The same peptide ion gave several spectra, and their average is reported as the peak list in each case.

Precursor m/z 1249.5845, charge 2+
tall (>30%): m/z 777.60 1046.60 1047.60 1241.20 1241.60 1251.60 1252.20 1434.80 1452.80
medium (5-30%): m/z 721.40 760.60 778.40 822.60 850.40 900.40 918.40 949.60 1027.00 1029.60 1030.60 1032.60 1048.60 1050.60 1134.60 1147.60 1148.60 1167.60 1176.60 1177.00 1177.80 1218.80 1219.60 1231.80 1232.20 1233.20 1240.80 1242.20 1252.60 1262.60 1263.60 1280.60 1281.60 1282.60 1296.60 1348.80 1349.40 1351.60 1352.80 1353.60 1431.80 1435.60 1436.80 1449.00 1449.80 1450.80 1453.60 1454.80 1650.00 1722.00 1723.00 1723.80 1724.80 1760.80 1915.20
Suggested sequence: SVEMHHESLTEATPGDNVGFNVK
Certainty: 0.99
Other contenders: none
Modifications: none
Molecular formula: C106H164N30O38S
Calculated monoisotopic mass: 2497.1544 Da
Explained intensity: 49%
Organism: Danio rerio
Peak assignments:
y7+: 777.60
y9+: 949.60
y10+: 1046.60
y11+: 1147.60
y12+: 1218.80
y14+: 1449.00
y18+: 1915.20
b6+: 721.40
b7+: 850.40
b9+: 1050.60
b11+: 1280.60
b12+: 1351.60
b13+: 1452.80
b16+: 1722.00
b17++: 918.40
b22++: 1176.60
y10-NH3+: 1029.60
y14-NH3+: 1431.80
y17-NH3+: 1760.80
b9-H2O+: 1032.60
b11-H2O+: 1262.60
b13-H2O+: 1434.80
a7+: 822.60
prec-H2O++: 1240.80
y7+ 13C: 778.40
y10+ 13C: 1047.60
y11+ 13C: 1148.60
b11-H2O+ 13C: 1263.60
b11+ 13C: 1281.60
y14+ 13C: 1449.80
b16+ 13C: 1723.00

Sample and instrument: The sample material stems from Danio rerio. Peptide fragmentation: CID. Fragments were measured at unit resolution, so match them within 0.5 m/z.